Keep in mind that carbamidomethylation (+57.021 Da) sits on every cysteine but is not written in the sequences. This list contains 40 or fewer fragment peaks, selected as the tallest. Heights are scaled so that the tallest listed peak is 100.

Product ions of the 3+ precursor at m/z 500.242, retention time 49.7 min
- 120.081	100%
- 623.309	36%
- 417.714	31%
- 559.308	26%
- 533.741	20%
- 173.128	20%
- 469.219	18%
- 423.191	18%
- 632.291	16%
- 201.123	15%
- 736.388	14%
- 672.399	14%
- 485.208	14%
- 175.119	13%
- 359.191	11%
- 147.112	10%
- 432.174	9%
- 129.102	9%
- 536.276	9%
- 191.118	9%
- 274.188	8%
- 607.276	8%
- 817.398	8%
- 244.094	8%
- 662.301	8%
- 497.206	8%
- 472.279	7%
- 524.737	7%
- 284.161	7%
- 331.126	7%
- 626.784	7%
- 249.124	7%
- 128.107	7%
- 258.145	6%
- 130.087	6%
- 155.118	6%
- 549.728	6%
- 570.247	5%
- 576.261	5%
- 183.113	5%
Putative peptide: VTTSQDMLSIM(+15.99)EK, 0.99
Modified residues: oxidation on M11 | Elemental formula: C61H107N15O24S2 | Matched intensity: 42% | Bond coverage: 7 of 12 | Source protein: Plasma protease C1 inhibitor (SERPING1, P05155) | Protein positions: 403-415 | Neutral mass: 1497.704 Da
Matched peaks:
- 120.081	100% [unassigned]
- 623.309	36% [y5]
- 417.714	31% [unassigned]
- 559.308	26% [y5-CH4SO]
- 533.741	20% [unassigned]
- 173.128	20% [a2]
- 469.219	18% [unassigned]
- 423.191	18% [y3]
- 632.291	16% [b6]
- 201.123	15% [b2]
- 736.388	14% [y6]
- 672.399	14% [unassigned]
- 485.208	14% [unassigned]
- 175.119	13% [unassigned]
- 359.191	11% [y3-CH4SO]
- 147.112	10% [y1]
- 432.174	9% [internal-TSQD]
- 129.102	9% [y1-H2O]
- 536.276	9% [y4]
- 191.118	9% [unassigned]
- 274.188	8% [unassigned]
- 607.276	8% [unassigned]
- 817.398	8% [unassigned]
- 244.094	8% [unassigned]
- 662.301	8% [unassigned]
- 497.206	8% [unassigned]
- 472.279	7% [y4-CH4SO]
- 524.737	7% [unassigned]
- 284.161	7% [b3-H2O]
- 331.126	7% [internal-SQD]
- 626.784	7% [unassigned]
- 249.124	7% [unassigned]
- 128.107	7% [unassigned]
- 258.145	6% [y2-H2O]
- 130.087	6% [y1-NH3]
- 155.118	6% [unassigned]
- 549.728	6% [unassigned]
- 570.247	5% [unassigned]
- 576.261	5% [unassigned]
- 183.113	5% [b2-H2O]

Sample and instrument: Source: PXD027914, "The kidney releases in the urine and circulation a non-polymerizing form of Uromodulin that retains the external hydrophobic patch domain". The sample derives from Homo sapiens. The protease here was trypsin. Acquired with HCD fragmentation.